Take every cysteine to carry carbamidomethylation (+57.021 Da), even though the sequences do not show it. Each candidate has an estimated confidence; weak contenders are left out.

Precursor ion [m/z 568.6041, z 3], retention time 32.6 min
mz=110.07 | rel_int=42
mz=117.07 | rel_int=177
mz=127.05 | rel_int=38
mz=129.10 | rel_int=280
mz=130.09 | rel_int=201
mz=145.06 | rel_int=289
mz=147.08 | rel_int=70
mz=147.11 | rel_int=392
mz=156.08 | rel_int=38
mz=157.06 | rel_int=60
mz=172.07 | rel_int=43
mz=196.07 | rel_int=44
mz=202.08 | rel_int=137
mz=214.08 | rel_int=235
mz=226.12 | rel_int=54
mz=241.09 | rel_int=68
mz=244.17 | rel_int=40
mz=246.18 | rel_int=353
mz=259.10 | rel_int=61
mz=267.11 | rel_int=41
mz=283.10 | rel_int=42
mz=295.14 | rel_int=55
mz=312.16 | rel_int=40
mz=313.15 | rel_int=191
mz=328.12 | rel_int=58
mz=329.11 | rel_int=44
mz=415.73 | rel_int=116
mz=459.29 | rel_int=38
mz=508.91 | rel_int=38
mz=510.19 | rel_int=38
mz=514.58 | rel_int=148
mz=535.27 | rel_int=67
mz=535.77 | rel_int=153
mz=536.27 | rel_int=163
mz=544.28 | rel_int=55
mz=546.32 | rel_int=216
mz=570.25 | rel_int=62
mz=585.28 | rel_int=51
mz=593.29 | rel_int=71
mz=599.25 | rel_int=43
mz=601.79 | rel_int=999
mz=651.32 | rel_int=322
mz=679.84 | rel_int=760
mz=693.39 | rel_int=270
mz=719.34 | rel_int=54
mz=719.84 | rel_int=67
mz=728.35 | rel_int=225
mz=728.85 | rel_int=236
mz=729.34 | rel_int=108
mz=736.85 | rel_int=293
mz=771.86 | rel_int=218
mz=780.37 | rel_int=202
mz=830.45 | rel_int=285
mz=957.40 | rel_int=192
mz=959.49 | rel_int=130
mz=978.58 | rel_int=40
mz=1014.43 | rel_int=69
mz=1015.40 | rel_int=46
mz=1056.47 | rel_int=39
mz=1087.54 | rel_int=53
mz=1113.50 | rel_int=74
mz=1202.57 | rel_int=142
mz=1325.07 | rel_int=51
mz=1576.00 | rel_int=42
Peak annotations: 147.11 [y1 +K], 246.18 [y2 +V], 459.29 [y4 +NV], 546.32 [y5 +S], 693.39 [y6 +F], 830.45 [y7 +H], 415.73 [y7 2+], 959.49 [y8 +E], 1087.54 [y9 +Q], 544.28 [y9 2+], 1202.57 [y10 +D], 601.79 [y10 2+], 651.32 [y11 2+ +V], 679.84 [y12 2+ +G], 736.85 [y13 2+ +N], 780.37 [y14 2+ +S], 145.06 [b2 +GS], 129.10 [y1-H2O], 130.09 [y1-NH3], 535.27 [y9-H2O 2+], 535.77 [y9-NH3 2+], 593.29 [y10-NH3 2+], 728.35 [y13-NH3 2+], 771.86 [y14-NH3 2+], 127.05 [b2-H2O], 214.08 [b3-H2O], 328.12 [b4-H2O], 329.11 [b4-NH3], 599.25 [b7-H2O], 117.07 [a2], 172.07 [internal-NG], 202.08 [internal-SN], 241.09 [internal-SNG-H2O], 259.10 [internal-SNG], 267.11 [internal-EH], 510.19 [internal-DQEH], 110.07 [immonium H], 728.85 [y13-NH3 2+ isotope]
Sequence: GSSNGVDQEHFSNVVK
Confidence: secure
Other candidates: none in contention
Chemical formula: C71H110N22O27
Calculated mass: 1702.7911 Da
Precursor mass error: -0.4 ppm
Matched intensity: 80%
Bonds covered: 13 of 15
Source protein: Tropomodulin-3 (TMOD3, Q9NYL9)
Residues: 154-169
Taxon: Homo sapiens
Measured neutral mass: 1702.790 Da
Order taken from the database: G1-S2, N13-V14

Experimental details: Species: Homo sapiens. Fragmentation was carried out by HCD.